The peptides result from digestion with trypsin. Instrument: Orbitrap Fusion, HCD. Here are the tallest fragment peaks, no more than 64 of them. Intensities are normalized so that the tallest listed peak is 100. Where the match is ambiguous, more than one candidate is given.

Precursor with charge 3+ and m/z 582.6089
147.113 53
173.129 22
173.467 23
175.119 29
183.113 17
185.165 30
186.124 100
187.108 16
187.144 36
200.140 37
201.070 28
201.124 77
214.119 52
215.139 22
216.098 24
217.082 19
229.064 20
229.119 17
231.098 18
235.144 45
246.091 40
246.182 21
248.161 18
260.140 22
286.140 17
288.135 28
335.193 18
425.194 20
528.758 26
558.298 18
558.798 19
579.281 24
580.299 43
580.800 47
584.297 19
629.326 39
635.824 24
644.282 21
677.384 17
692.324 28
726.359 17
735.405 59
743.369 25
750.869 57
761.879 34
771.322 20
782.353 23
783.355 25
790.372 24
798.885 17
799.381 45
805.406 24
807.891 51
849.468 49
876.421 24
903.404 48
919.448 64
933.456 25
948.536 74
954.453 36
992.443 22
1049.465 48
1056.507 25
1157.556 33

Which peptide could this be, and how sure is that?
MNTEITHNLNENSTK
Estimated probability: 99%

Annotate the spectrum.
[(147.11, "y1"), (229.06, "b2-NH3"), (246.09, "b2"), (248.16, "y2"), (335.19, "y3"), (528.76, "y9(2+)"), (579.28, "y10(2+)"), (635.82, "y11(2+)"), (692.32, "y6"), (750.87, "y13(2+)"), (798.89, "y14-H2O(2+)"), (799.38, "y14-NH3(2+)"), (805.41, "y7"), (807.89, "y14(2+)"), (919.45, "y8"), (1056.51, "y9"), (1157.56, "y10")]

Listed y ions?
y1, y2, y3, y6, y7, y8, y9, y10, y11, y13 and y14.

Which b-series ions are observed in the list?
b2.

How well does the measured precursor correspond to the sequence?
By calculation the m/z is 582.6089, which means an error of -0.1 ppm.